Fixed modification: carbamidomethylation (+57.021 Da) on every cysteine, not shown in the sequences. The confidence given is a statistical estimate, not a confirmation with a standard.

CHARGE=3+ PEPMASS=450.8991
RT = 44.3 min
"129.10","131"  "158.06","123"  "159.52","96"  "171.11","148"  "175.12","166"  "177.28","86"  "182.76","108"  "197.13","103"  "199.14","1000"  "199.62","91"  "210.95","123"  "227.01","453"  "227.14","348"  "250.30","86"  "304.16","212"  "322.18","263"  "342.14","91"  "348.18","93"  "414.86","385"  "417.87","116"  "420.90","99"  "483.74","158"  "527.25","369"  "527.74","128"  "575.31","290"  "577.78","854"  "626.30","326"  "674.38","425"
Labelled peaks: y1 +R 175.12, y2 +F 322.18, y4 2+ +RE 304.16, y7 2+ +PFD 483.74, y8 2+ +S 527.25, y9 2+ +T 577.78, y10 2+ +P 626.30, b2 +VP 197.13
Candidates: {"VPTSPFDREFR": "99%"}
Formula: C61H91N17O18
Calculated monoisotopic mass: 1349.6728 Da
Precursor error: +2.0 ppm
Share of listed intensity explained: 36%
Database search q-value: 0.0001
Precursor neutral mass: 1349.675 Da

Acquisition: This sample is of Arabidopsis thaliana origin. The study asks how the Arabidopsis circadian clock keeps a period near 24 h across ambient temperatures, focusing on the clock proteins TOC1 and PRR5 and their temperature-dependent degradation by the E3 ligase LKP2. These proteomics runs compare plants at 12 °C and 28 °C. Proteolysis: trypsin. Instrument: Orbitrap Exploris 480, HCD.